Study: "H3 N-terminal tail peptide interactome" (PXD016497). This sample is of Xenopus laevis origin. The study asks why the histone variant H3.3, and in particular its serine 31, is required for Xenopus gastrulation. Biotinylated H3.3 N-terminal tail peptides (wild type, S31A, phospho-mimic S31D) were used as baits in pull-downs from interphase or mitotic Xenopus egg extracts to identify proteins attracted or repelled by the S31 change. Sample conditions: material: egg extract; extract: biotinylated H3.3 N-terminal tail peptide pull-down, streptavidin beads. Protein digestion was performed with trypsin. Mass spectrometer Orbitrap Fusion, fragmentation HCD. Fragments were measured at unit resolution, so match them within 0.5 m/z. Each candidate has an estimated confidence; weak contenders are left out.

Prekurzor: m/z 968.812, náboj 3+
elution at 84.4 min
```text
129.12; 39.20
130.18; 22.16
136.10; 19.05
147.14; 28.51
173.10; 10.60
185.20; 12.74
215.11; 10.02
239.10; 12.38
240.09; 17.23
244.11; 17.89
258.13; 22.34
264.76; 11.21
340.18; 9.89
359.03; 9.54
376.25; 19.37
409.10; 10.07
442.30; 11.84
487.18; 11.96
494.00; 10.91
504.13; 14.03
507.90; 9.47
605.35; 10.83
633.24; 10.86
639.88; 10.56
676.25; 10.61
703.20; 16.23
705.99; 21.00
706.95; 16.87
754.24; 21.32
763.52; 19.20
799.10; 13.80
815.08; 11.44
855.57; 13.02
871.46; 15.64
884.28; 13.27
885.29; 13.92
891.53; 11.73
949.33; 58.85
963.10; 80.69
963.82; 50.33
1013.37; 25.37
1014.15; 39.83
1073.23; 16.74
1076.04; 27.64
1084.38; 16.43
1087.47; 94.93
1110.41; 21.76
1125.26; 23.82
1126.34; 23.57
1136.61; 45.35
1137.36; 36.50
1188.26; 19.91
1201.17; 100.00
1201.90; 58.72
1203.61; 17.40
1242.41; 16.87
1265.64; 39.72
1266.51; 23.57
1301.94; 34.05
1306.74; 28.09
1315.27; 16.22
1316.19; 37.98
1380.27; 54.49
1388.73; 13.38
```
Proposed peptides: {"NLQRLEELEERDLEEEFVEQTQK": "99%"}
Molecular formula: C123H198N34O47
Explained intensity: 43%
Observed mass: 2903.414 Da
Residues the ladder does not order: N1-E6, L8-E9, E10-R11, L13-E14, T21-Q22
Assignments:
147.14  y1
359.03  y3-NH3
376.25  y3
442.30  b7++
487.18  y4-NH3
504.13  y4
633.24  y5
705.99  b11++
754.24  b6
763.52  b12++
884.28  b14++
949.33  b15++
963.10  precursor-H2O+++
1013.37  b16++
1076.04  y17++
1087.47  b17++
1125.26  b9
1136.61  b18++
1137.36  y9
1201.17  b19++